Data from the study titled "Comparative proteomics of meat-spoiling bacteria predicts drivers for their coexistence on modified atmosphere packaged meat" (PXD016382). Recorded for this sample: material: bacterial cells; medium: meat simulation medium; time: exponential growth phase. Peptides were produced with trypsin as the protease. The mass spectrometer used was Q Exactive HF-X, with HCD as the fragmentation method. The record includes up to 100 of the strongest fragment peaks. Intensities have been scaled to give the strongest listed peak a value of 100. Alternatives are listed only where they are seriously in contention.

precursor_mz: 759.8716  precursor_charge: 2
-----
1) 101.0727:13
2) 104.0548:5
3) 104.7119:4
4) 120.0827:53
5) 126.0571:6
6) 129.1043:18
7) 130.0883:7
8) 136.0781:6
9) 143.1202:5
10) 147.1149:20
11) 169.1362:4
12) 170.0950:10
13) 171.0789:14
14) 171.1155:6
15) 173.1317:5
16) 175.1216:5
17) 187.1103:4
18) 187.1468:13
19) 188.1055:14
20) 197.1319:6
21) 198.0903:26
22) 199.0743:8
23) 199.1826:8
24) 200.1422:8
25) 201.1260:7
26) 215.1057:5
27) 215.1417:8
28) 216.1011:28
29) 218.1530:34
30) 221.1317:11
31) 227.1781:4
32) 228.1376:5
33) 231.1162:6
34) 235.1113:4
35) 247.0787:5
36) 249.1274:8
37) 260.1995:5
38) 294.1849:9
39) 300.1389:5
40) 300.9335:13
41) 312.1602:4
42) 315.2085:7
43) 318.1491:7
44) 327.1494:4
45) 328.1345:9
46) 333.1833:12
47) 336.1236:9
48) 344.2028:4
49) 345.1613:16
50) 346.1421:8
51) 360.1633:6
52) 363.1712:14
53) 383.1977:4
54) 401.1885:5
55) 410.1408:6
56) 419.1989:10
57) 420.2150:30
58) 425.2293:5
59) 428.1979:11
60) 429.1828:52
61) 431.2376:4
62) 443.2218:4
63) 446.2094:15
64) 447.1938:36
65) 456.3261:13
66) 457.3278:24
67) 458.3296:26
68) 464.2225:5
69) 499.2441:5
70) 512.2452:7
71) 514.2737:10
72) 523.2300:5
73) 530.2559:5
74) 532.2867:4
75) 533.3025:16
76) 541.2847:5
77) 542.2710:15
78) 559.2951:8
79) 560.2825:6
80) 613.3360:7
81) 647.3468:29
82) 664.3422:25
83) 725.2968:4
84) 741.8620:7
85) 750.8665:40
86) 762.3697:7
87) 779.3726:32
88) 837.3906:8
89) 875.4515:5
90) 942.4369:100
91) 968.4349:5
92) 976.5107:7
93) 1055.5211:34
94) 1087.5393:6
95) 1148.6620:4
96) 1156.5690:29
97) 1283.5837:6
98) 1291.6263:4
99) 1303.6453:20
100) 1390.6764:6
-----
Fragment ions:
- y8+, 942.44
- imm. F, 120.08
- parent-H2O++, 750.87
- b4-NH3+, 447.19
- y9+, 1055.52
- y2+, 218.15
- y7+, 779.37
- y4+, 420.22
- y10+, 1156.57
- b2+, 216.10
- b2-H2O+, 198.09
- y6+, 664.34
- y11+, 1303.65
- y1+, 147.11
- y1-H2O+, 129.10
- b3-H2O+, 345.16
- y5+, 533.30
- b4-H2O+, 446.21
- a2+, 188.11
- b3+, 363.17
- TI-CO internal, 187.15
- a1+, 101.07
- y3+, 333.18
- FT-CO internal, 221.13
- b7-H2O+, 837.39
- TI internal, 215.14
- y2-H2O+, 200.14
- FT internal, 249.13
- b2-NH3+, 199.07
- b3-NH3+, 346.14
- b5-H2O+, 559.30
- y2-NH3+, 201.13
- y1-NH3+, 130.09
- FT-H2O internal, 231.12
- TI-H2O internal, 197.13
- YDM internal, 410.14
- y12+, 1390.68
- b11-H2O+, 1283.58
- b5-NH3+, 560.28
- imm. Y, 136.08
- DML internal, 360.16
- b4+, 464.22
- b8-H2O+, 968.43
- imm. M, 104.05
- DM internal, 247.08
- IYDM internal, 523.23
- SF internal, 235.11
Match: QSFTIYDMLSDAK, 0.99
Modifications: none; Molecular formula: C67H103N15O23S; Precursor mass error: +14.1 ppm; Matched intensity: 64%; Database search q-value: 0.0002; Observed mass: 1517.729 Da; Order taken from the database: none